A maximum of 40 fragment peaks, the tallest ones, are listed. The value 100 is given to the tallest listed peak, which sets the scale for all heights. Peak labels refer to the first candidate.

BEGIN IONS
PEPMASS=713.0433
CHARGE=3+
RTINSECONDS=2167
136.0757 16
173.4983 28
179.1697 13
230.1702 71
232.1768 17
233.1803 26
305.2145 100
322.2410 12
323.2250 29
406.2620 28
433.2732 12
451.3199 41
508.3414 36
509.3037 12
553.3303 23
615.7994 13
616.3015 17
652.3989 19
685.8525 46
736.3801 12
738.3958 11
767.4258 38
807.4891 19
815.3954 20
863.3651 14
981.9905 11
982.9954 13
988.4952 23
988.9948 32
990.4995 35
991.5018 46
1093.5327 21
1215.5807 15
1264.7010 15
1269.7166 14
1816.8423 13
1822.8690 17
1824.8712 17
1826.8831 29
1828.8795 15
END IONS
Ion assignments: y1 +K(tmtpro) at 451.3199, y2 +G at 508.3414, y4 +DD at 738.3958, y9++ at 685.8525, b1 +(tmtpro)-T at 406.2620, b2 +F at 553.3303, b3 +V at 652.3989, b4 +D at 767.4258, b11++ at 815.3954, imm Y at 136.0757, intact tag at 305.2145
Putative peptide: (tmtpro)-TFVDQYGQRDDGK(tmtpro), secure
Mods: a TMTpro tag on the N-terminus and a TMTpro tag on K13
Precursor error: -0.8 ppm
Cleavages seen: 7 of 12
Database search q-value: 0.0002
Organism: Rattus norvegicus

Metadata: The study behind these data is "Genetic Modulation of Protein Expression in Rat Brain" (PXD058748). The sample was obtained from Rattus norvegicus. Sample details: material: whole brain. The proteins were cleaved with trypsin. MS instrument: Orbitrap Fusion | fragmentation: HCD.